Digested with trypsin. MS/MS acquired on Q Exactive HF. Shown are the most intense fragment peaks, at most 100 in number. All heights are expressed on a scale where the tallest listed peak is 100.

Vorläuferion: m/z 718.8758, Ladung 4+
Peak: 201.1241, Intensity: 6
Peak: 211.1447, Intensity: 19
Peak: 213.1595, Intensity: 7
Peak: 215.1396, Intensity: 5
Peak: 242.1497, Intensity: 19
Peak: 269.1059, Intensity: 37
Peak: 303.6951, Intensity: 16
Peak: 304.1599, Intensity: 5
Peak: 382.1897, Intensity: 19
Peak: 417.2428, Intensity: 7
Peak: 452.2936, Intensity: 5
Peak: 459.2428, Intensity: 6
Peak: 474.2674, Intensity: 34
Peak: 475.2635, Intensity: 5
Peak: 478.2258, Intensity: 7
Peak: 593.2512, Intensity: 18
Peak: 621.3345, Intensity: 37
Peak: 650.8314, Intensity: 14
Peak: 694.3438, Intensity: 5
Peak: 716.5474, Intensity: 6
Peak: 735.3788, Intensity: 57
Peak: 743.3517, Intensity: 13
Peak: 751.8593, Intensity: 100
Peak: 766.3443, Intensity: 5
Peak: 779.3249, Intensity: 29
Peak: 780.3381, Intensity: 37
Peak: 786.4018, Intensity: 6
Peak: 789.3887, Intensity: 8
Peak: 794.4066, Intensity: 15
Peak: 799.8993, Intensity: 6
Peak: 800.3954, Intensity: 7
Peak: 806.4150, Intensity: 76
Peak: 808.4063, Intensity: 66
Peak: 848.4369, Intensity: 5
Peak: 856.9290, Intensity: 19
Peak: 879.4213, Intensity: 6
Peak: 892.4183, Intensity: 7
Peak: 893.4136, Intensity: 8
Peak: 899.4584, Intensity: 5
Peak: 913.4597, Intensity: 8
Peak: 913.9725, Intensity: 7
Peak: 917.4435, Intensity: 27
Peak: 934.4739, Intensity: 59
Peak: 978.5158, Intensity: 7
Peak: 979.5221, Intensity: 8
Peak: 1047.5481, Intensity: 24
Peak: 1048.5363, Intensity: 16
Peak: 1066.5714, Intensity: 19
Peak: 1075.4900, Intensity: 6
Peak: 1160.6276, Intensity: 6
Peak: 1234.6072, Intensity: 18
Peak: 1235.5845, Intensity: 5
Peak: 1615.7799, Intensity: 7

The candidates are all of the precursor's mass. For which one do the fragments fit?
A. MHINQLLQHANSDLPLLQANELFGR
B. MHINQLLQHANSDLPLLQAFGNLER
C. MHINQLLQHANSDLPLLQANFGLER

Selected: C, MHINQLLQHANSDLPLLQANFGLER. The b and y ions that match come to 17 for A, 17 for B and 19 for C.

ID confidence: 99%
Fragment ions:
- 211.1447: internal-LP
- 242.1497: internal-QL
- 269.1059: b2
- 304.1599: y2
- 382.1897: b3
- 417.2428: y3
- 474.2674: y4
- 478.2258: b4-H2O
- 621.3345: y5
- 650.8314: b11++
- 694.3438: b12++
- 735.3788: y6
- 743.3517: b13-NH3++
- 751.8593: b13++
- 789.3887: y7-NH3
- 799.8993: b14-NH3++
- 800.3954: b14-NH3++ isotope
- 806.4150: y7
- 808.4063: b14++
- 856.9290: b15++
- 913.4597: b16++
- 917.4435: y8-NH3
- 934.4739: y8
- 978.5158: b8
- 979.5221: b8 isotope
- 1047.5481: y9
- 1160.6276: y10
- 1615.7799: b14